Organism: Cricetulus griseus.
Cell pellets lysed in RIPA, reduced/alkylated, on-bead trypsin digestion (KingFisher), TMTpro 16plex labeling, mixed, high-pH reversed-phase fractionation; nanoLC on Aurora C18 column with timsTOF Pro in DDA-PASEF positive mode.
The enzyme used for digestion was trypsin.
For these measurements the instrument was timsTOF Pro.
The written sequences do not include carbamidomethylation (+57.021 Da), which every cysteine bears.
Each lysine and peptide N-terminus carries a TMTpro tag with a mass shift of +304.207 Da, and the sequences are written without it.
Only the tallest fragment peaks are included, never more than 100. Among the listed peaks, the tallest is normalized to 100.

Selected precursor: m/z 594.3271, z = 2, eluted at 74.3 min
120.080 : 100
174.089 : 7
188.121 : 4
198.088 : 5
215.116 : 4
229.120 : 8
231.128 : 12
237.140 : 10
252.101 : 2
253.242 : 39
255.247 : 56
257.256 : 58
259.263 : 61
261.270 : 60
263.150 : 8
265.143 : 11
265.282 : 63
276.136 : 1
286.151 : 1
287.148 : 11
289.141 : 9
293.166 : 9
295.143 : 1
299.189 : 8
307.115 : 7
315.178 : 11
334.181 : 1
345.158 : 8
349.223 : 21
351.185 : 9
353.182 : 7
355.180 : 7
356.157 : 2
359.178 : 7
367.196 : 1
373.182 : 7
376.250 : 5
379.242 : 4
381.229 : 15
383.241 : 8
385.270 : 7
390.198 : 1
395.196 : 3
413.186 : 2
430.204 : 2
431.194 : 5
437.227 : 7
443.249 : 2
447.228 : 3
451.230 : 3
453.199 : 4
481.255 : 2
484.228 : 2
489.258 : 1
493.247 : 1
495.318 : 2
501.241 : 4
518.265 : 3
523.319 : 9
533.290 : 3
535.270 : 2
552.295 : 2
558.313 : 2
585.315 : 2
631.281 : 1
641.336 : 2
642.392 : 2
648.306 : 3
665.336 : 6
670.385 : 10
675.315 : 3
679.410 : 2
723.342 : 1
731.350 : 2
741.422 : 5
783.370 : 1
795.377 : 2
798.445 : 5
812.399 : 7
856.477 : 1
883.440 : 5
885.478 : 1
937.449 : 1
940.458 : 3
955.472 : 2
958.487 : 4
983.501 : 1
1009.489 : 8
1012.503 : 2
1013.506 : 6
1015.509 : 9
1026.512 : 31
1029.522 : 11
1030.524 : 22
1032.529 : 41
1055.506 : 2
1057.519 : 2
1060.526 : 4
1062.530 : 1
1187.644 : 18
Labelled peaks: 120.080 immonium F; 215.116 y4-H2O++; 286.151 y2-NH3; 373.182 y3-NH3; 376.250 b1; 430.204 y4-NH3; 447.228 y4; 495.318 a2; 501.241 y5-NH3; 518.265 y5; 523.319 b2; 585.315 precursor-H2O++; 642.392 a3; 648.306 y6-NH3; 665.336 y6; 670.385 b3; 741.422 b4; 795.377 y7-NH3; 798.445 b5; 812.399 y7; 885.478 b6; 1187.644 precursor
Sequence: AFFAGSQR
Confidence: 0.99
Modifications: only the fixed ones | Explained intensity: 21% | Bonds covered: 6 of 7 | Residues the ladder does not order: Q7-R8